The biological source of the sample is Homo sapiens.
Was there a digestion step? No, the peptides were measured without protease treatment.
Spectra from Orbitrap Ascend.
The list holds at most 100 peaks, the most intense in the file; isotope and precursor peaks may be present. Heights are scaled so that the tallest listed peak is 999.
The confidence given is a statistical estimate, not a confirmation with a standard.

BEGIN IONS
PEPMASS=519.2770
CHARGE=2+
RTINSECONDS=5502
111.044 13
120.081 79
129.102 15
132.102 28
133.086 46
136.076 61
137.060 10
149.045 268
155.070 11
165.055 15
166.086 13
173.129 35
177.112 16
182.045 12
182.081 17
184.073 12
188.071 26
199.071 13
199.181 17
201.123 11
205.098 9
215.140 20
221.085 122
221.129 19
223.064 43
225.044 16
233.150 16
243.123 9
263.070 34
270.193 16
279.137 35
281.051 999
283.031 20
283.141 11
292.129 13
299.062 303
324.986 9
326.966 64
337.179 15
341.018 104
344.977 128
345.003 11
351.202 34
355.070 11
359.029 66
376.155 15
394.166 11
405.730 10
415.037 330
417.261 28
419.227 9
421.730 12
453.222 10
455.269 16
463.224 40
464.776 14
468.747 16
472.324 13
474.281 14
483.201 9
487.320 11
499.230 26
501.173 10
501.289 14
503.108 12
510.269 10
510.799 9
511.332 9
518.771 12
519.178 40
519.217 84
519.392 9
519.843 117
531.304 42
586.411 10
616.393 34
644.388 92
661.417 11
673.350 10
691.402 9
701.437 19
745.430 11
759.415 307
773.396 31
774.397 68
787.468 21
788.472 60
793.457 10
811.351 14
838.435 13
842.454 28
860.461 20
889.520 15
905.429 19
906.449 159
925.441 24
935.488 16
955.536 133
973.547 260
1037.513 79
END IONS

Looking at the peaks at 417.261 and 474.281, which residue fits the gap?
The two peaks differ by 57.020; this matches glycine (G), residue mass 57.021.

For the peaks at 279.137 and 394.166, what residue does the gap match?
The gap comes to 115.029. The residue that fits is aspartate (D), residue mass 115.027.

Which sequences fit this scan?
RIFGGLDM(+15.99)L
Estimated confidence: 99%
Next best: none

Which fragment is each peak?
imm(F) = 120.081; y1 = 132.102; y2-CH4SO = 215.140; b2 = 270.193; y2 = 279.137; y3-H2O = 376.155; y3 = 394.166; b3 = 417.261; b4 = 474.281; prec-H2O^2 = 510.269; b5 = 531.304; a6 = 616.393; b6 = 644.388; b7 = 759.415; b8-CH4SO = 842.454; b8 = 906.449

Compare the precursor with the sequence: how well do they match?
The calculated m/z equals 519.2761; accordingly, the error equals +1.8 ppm.